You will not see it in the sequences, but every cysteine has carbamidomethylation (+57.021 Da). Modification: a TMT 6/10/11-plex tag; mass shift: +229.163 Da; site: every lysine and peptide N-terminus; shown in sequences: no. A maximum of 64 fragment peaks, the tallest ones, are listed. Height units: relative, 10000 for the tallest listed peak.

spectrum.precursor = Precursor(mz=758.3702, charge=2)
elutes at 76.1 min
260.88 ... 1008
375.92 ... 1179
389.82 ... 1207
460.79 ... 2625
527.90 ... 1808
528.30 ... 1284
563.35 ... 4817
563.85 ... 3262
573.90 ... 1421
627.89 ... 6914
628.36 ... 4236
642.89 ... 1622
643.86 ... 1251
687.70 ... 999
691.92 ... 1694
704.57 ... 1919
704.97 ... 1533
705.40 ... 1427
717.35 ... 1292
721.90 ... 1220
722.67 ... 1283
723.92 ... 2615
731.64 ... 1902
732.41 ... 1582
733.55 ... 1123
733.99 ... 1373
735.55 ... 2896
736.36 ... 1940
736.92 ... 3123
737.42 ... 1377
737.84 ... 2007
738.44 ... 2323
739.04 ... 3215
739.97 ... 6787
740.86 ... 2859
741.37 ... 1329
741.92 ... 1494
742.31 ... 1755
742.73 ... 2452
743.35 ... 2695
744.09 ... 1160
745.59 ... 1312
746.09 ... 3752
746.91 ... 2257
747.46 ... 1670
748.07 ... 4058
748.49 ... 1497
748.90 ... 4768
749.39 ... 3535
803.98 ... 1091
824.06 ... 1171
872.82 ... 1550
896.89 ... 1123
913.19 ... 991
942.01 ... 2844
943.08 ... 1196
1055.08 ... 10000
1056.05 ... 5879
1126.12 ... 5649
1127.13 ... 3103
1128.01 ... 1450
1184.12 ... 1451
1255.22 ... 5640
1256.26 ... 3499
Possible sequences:
  FIECYIAEQN (98%)
Formula: C65[13C]4H103N14[15N]O21S; Calculated mass: 1514.7278 Da; Matched intensity: 33%; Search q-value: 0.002; Order taken from the database: F1-E3, Q9-N10
Assigned peaks: 260.88 is y2, 389.82 is y3, 460.79 is y4, 573.90 is y5, 736.92 is y6, 748.90 is precursor-H2O++, 896.89 is y7, 942.01 is b5, 943.08 is b5 13C, 1055.08 is b6, 1056.05 is b6 13C, 1126.12 is b7, 1127.13 is b7 13C, 1255.22 is b8, 1256.26 is b8 13C

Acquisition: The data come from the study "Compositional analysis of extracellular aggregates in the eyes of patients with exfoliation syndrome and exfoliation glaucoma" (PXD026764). Organism of origin: Homo sapiens. Sample conditions: material: lens capsule; fraction: 21% acetonitrile elution step. For digestion, trypsin was used. Instrument: Orbitrap Fusion, CID. Fragments were measured at unit resolution, so match them within 0.5 m/z.